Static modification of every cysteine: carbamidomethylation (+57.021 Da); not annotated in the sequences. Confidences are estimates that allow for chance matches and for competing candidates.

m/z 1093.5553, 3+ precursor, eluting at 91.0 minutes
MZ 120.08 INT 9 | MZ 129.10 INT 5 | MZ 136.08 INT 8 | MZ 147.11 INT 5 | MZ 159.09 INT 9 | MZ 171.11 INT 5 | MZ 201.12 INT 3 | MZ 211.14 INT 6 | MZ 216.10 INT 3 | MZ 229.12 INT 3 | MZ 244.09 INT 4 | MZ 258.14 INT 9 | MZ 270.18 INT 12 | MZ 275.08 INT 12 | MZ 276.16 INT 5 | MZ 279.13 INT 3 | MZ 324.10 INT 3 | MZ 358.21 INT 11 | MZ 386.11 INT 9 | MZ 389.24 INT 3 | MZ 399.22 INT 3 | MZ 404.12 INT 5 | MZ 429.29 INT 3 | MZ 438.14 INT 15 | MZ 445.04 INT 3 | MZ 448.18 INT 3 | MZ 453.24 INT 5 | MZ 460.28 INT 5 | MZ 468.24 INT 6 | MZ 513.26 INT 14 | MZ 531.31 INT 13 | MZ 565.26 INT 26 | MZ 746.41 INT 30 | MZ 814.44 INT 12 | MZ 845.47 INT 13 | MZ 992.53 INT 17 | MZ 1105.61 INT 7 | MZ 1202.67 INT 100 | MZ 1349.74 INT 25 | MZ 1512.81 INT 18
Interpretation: DFFDAEIKKLGVENCYFPIFVSQAALEK (prob. 90%)
Elemental formula: C153H228N34O44S; Bonds covered: 12 of 27; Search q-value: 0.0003; Organism: Mus musculus; Order taken from the database: D1-C15, S22-Q23
Identified fragments:
- immonium F, 120.08
- y(1)-H2O+, 129.10
- immonium Y, 136.08
- y(1)+, 147.11
- int(LG), 171.11
- int(VE-CO), 201.12
- int(PI), 211.14
- int(SQ), 216.10
- int(VE), 229.12
- int(EN), 244.09
- y(2)-H2O+, 258.14
- int(LGV), 270.18
- int(NC), 275.08
- y(2)+, 276.16
- int(CY), 324.10
- int(FPI), 358.21
- int(ENC-H2O), 386.11
- y(3)+, 389.24
- int(LGVE), 399.22
- int(ENC), 404.12
- int(NCY), 438.14
- y(4)+, 460.28
- y(5)+, 531.31
- y(7)+, 746.41
- y(8)+, 845.47
- y(9)+, 992.53
- y(10)+, 1105.61
- y(11)+, 1202.67
- y(12)+, 1349.74
- y(13)+, 1512.81

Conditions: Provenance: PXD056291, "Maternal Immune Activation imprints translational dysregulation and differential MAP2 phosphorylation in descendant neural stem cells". The biological source of the sample is Mus musculus. Conditions of this sample: material: neural stem cell line from fetal forebrain. The protein sample was treated with trypsin for digestion. The instrument was Q Exactive.